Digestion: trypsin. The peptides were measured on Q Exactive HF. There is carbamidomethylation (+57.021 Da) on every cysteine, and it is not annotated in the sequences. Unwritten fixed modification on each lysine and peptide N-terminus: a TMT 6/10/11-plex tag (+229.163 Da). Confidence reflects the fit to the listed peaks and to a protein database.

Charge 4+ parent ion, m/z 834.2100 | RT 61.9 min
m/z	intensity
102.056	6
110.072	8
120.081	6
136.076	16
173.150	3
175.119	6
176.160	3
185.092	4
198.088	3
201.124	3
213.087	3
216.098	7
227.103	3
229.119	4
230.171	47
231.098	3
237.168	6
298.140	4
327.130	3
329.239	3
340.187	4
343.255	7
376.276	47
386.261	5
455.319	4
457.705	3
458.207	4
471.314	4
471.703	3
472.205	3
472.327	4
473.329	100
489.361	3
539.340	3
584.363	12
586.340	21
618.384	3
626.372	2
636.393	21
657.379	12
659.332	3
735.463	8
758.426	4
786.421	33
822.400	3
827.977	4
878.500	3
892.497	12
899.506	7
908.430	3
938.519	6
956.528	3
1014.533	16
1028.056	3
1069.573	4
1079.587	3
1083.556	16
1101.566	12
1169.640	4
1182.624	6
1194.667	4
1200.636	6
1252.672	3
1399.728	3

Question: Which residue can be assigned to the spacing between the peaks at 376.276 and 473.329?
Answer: It works out to 97.053, which fits proline (P) (residue mass 97.053).

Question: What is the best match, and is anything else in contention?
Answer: LQDAELDSVPKEPSSTVNTEVYPK
Certainty: 0.99

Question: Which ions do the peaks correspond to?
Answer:
Imm-E 102.06
Imm-Y 136.08
internal-PS 185.09
internal-NT-H2O 198.09
internal-TV 201.12
internal-TE-H2O 213.09
internal-NT 216.10
internal-EP 227.10
internal-LD 229.12
tag ion 230.17
internal-TE 231.10
y2++ 237.17
b1 343.26
y1 376.28
y2-H2O 455.32
b2 471.31
y2 473.33
internal-PKE 584.36
b3 586.34
y3-H2O 618.38
y3 636.39
b4 657.38
y4 735.46
a5 758.43
b5 786.42
b11++ 827.98
b12++ 892.50
b6 899.51
b7 1014.53
b15++ 1028.06
b16-H2O++ 1069.57
y7 1079.59
b8-H2O 1083.56
b8 1101.57
b9-H2O 1182.62
b9 1200.64

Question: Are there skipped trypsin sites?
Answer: Missed sites: 1, after K11.

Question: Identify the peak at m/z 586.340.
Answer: The signal at m/z 586.340 is annotated b3: the first 3 residues (LQD), charge 1+.

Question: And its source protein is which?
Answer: Synaptosomal-associated protein 29 (Snap29, Q9ERB0), residues 170 to 193.